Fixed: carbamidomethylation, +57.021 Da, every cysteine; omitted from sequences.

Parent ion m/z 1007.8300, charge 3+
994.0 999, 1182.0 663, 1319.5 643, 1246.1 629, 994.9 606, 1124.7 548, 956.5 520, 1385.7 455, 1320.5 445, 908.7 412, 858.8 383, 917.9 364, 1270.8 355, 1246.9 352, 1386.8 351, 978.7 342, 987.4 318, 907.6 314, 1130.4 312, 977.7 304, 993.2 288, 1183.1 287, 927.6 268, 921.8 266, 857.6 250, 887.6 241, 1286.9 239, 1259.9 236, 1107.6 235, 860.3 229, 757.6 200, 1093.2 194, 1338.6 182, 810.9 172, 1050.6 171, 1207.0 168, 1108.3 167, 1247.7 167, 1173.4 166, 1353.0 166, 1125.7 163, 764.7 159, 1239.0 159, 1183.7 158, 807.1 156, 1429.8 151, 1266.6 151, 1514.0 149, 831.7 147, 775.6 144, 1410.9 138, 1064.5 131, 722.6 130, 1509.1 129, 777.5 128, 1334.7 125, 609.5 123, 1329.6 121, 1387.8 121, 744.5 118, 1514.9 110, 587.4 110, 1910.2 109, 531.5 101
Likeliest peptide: (+43.01)-LDIFKDFQEETVKDYEAGQLYGLEK (prob. 75%) / another sequence or form (prob. 25%)
Observed mass: 3020.468 Da
Peak labels: 609.5 y5 | 722.6 y6 | 757.6 y13(2+) or b6-H2O | 775.6 b6 | 807.1 y14(2+) | 857.6 y15(2+) | 907.6 y8 | 917.9 y23(3+) | 978.7 y9 | 1050.6 b8 or y18(2+) | 1107.6 y10 | 1182.0 y20(2+) | 1246.1 y21(2+) | 1270.8 y11 | 1319.5 y22(2+) | 1385.7 y12 | 1386.8 y12 iso1 | 1514.0 y13 | 1514.9 y13 iso1

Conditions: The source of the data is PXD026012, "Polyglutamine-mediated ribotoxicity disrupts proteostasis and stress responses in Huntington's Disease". The study's record names Homo sapiens and Mus musculus. Sample conditions: method: CID, ion trap MS/MS peak list (MaxQuant). Digestion protease: trypsin. Fragments were measured at unit resolution, so match them within 0.5 m/z.